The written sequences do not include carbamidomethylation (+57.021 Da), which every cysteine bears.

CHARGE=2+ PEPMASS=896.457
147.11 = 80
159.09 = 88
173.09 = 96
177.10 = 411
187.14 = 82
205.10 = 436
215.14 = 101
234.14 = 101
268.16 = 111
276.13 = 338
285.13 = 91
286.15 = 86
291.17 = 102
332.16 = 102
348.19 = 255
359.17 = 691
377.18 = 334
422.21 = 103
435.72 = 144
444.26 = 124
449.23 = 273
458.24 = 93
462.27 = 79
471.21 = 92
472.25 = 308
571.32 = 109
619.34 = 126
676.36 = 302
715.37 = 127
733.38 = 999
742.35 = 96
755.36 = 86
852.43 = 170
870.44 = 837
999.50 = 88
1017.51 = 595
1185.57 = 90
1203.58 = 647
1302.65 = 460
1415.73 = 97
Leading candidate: GFATIVWFHGGGLTGGSK
Assignment confidence: 0.99
Modified residues: none
Explained intensity: 92%
Observed mass: 1790.899 Da
Order taken from the database: G1-F2, G12-L13
Peak assignments: 733.38 [y9] | 870.44 [y10] | 359.17 [b4-H2O] | 1203.58 [y12] | 1017.51 [y11] | 1302.65 [y13] | 205.10 [b2] | 177.10 [a2] | 276.13 [b3] | 377.18 [b4] | 472.25 [b5-H2O] | 676.36 [y8] | 449.23 [y5] | 348.19 [y4] | 852.43 [y10-H2O] | 435.72 [y10 2+] | 715.37 [y9-H2O] | 619.34 [y7] | 571.32 [b6-H2O] | 291.17 [y3] | 234.14 [y2] | 215.14 [TI internal] | 1415.73 [y14] | 173.09 [AT internal] | 471.21 [WFH internal] | 285.13 [FH internal] | 1185.57 [y12-H2O] | 159.09 [immonium W] | 999.50 [y11-H2O] | 286.15 [VW internal] | 187.14 [TI-CO internal] | 147.11 [y1]

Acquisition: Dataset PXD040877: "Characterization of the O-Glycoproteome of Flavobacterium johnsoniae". The sample was obtained from Flavobacterium johnsoniae UW101. Recorded for this sample: strain: UW101; material: soluble fraction; extract: SDS-PAGE gel bands, trypsin digest. Proteins were proteolysed with trypsin. The data come from Orbitrap Fusion Lumos.